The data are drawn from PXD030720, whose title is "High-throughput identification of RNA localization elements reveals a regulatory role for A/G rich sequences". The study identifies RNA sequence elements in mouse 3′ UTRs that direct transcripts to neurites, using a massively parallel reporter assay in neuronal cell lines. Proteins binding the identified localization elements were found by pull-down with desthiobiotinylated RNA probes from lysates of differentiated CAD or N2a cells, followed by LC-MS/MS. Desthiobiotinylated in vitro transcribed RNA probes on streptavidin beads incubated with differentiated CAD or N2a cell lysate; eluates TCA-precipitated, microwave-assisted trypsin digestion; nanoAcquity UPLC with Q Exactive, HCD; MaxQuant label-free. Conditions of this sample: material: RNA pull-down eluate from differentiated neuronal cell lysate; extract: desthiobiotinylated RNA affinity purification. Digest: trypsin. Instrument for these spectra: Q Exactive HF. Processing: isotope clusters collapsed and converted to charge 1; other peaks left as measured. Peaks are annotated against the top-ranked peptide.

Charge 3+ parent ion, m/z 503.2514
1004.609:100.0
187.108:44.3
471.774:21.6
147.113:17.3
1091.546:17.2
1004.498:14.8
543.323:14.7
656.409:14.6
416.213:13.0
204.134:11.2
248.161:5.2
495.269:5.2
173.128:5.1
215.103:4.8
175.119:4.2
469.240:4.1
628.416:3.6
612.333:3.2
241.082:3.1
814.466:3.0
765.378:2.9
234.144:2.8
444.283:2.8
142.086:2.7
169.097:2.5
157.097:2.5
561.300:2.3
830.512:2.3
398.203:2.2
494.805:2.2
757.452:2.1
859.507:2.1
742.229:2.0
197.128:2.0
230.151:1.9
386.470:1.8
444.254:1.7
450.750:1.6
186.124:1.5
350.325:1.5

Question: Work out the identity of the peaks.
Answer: 187.108 a2+ | 147.113 y1+ | 1091.546 y11+ | 416.213 y4+ | 204.134 y2+ | 215.103 b2+ | 469.240 y9++ | 612.333 y6+ | 398.203 y4-H2O+ | 186.124 y2-H2O+

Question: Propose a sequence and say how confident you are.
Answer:
- DVTTPGHSTPVPDGK (prob. 0.99)